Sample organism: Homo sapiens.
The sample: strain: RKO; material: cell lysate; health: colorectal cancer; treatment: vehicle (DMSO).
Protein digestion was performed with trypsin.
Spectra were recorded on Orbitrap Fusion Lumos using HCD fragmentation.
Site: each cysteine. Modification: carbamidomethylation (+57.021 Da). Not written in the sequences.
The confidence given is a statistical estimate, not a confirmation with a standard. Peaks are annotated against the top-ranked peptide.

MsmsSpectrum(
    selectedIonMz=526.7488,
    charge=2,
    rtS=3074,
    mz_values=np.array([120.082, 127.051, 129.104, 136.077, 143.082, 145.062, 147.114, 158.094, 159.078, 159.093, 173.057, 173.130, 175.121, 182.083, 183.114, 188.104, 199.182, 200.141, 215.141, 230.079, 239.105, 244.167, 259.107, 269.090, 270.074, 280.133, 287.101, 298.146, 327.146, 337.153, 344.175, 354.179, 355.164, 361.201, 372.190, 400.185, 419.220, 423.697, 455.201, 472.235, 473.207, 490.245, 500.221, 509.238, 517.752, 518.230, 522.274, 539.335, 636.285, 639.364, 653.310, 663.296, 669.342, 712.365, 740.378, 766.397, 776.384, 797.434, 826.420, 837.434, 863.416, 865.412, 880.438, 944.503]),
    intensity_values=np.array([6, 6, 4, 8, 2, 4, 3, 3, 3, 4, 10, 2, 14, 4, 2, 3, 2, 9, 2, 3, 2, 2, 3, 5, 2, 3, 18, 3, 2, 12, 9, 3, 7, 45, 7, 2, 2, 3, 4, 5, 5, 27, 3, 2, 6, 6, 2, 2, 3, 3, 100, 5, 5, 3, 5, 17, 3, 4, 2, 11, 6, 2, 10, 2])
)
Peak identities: 136.077 [immonium Y], 145.062 [a2], 158.094 [y1-NH3], 159.093 [immonium W], 173.057 [b2], 175.121 [y1], 230.079 [int. DN], 259.107 [a3], 269.090 [b3-H2O], 270.074 [b3-NH3], 287.101 [b3], 344.175 [y2-NH3], 361.201 [y2], 372.190 [a4], 400.185 [b4], 472.235 [y3-H2O], 490.245 [y3], 518.230 [precursor-NH3(2+)], 636.285 [y4-NH3], 653.310 [y4], 766.397 [y5], 863.416 [y6-NH3], 880.438 [y6]
Likeliest peptide: GDNIYEWR
Chance of being right: 99%
Formula: C47H65N13O15
Mass error: +10.2 ppm
Share of listed intensity explained: 67%
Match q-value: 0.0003
Stretches of unproven order: G1-D2